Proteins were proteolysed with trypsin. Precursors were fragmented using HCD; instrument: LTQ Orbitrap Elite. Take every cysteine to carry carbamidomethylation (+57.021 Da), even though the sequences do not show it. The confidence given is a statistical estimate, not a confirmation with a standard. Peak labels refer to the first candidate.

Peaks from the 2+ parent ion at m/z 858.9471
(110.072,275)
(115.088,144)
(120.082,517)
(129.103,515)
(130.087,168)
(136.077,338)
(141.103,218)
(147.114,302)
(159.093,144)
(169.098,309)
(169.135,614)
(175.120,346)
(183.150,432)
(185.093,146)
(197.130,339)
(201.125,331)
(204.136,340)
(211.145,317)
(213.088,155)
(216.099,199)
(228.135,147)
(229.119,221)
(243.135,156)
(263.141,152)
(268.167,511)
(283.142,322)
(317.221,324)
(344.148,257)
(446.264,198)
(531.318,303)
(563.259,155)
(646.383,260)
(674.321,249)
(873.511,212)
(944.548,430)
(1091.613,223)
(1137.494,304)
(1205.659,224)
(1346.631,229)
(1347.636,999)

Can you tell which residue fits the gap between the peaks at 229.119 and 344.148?
Gap of 115.029 observed, consistent with residue mass 115.027 for aspartate (D).

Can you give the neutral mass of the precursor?
1715.880 Da, which is the difference m/z − 1.00728 multiplied by 2.

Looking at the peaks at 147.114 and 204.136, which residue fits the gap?
Delta = 57.022; match: glycine (G) (residue mass 57.021).

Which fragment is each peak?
{"147.11": "y1 +K", "204.14": "y2 +G", "317.22": "y3 +L", "446.26": "y4 +E", "646.38": "y6 +SL", "873.51": "y8 +NL", "944.55": "y9 +A", "1091.61": "y10 +F", "1205.66": "y11 +N", "229.12": "b2 +ID", "344.15": "b3 +D", "129.10": "y1-H2O", "130.09": "y1-NH3", "201.13": "a2", "283.14": "int(PAN)", "120.08": "imm. F"}

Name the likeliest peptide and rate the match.
IDDPANFANLSLELGK
Certainty: firm, 99%

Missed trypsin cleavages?
The peptide contains none.

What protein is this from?
Mitochondrial inner membrane i-AAA protease complex subunit MGR1 (MGR1, Q5AHC2), residues 206 to 221.